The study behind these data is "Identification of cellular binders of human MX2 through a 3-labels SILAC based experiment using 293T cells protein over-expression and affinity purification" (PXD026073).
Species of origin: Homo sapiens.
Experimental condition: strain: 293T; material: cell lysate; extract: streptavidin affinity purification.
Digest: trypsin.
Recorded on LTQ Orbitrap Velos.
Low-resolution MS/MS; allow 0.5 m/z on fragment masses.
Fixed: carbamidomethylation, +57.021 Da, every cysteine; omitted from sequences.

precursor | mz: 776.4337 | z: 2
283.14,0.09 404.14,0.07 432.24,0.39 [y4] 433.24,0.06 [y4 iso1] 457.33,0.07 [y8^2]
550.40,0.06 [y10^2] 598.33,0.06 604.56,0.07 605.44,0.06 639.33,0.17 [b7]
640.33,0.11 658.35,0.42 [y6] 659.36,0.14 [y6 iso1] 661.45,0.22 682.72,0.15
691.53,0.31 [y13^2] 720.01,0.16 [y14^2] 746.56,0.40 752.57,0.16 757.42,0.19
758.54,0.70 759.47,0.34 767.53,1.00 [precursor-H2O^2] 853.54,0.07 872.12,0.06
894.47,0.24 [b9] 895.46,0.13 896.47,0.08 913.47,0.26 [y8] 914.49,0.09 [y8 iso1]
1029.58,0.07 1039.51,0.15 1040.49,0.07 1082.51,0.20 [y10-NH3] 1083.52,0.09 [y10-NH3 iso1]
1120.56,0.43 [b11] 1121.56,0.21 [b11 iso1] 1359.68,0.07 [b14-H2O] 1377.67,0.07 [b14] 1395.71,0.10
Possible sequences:
1. LGPGKGEVRPELGSR: firm
Mods: none; Molecular formula: C66H114N22O21; Monoisotopic mass: 1550.8529 Da; Bonds covered: 7 of 14; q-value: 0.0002; Source protein: Multifunctional protein CAD (CAD, P27708); Protein positions: 1653-1667; Organism: Homo sapiens; Precursor neutral mass: 1550.853 Da